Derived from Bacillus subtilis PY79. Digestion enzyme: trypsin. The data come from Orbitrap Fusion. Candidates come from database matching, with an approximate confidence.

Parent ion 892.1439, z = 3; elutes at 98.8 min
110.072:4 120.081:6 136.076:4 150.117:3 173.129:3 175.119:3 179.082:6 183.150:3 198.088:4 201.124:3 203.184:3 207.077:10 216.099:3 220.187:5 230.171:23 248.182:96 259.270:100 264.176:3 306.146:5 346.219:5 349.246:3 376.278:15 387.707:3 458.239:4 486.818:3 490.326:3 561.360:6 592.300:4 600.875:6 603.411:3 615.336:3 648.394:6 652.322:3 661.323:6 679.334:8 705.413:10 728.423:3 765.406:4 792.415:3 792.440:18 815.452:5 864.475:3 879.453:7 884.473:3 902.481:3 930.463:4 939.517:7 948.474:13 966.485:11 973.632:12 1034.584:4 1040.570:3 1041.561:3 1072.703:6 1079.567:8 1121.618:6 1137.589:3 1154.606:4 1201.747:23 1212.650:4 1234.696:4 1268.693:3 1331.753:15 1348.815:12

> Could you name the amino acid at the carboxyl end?
It is lysine (K).

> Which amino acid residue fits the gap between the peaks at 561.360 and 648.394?
For a gap of 87.034, the match is serine (S), with residue mass 87.032.

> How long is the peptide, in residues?
A total of 21 residues.

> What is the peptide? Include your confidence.
[TMT6plex]-M[Oxidation]SQSISSLQSLLNTFSGSGQK[TMT6plex]
Match confidence: 0.99

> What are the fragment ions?
ion	m/z
y(1)	376.278
y(3)	561.360
y(4)	648.394
y(5)	705.413
y(6)	792.440
y(7)	939.517
y(8)	1040.570
y(9)	1154.606
b(3)	592.300
b(4)	679.334
b(5)	792.415
b(6)	879.453
b(7)	966.485
b(8)	1079.567
y(9)-NH3	1137.589
b(4)-CH4SO	615.336
b(4)-H2O	661.323
b(5)-CH4SO	728.423
b(6)-CH4SO	815.452
b(7)-CH4SO	902.481
b(7)-H2O	948.474
immonium F	120.081
tag ion	230.171

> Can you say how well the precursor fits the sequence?
m/z (calc) = 892.1423; error = +1.8 ppm.